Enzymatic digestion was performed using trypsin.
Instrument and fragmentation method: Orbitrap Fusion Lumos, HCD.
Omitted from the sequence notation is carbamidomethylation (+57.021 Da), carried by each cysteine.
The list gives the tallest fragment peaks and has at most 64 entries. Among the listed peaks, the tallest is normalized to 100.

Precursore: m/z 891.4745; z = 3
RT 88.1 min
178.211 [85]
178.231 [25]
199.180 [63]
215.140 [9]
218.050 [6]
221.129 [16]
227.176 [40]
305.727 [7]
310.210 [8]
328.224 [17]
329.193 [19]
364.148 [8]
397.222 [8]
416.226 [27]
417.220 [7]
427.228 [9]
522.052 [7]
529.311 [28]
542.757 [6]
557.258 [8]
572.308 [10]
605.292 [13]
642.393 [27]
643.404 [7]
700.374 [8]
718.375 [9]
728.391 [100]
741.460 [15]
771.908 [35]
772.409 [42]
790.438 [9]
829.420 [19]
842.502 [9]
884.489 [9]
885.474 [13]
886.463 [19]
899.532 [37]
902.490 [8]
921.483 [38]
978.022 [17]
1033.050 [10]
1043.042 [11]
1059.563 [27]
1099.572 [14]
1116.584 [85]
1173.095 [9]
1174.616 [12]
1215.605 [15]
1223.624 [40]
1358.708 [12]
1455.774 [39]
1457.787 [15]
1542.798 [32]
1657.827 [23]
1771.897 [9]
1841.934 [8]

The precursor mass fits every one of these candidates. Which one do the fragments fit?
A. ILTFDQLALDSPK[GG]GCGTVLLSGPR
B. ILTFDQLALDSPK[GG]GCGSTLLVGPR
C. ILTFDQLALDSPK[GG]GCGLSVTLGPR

A: ILTFDQLALDSPK[GG]GCGTVLLSGPR.

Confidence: very high
Matched peaks:
199.180,a2
215.140,LT internal
227.176,b2
310.210,b3-H2O
328.224,b3
329.193,y3
364.148,TFD internal
397.222,PK[GG]G internal
416.226,y4
427.228,SPK[GG] internal
529.311,y5
572.308,b5-H2O
642.393,y6
700.374,b6-H2O
718.375,b6
728.391,y13++
741.460,y7
771.908,y14++
772.409,y14++ M+1
829.420,y15++
842.502,y8
884.489,b8-H2O
885.474,parent-H2O+++
899.532,y9
902.490,b8
921.483,y17++
978.022,y18++
1033.050,y19-H2O++
1059.563,y10
1099.572,y20++
1116.584,y11
1173.095,y21++
1223.624,y22++
1358.708,y12
1455.774,y13
1542.798,y14
1657.827,y15
1841.934,y17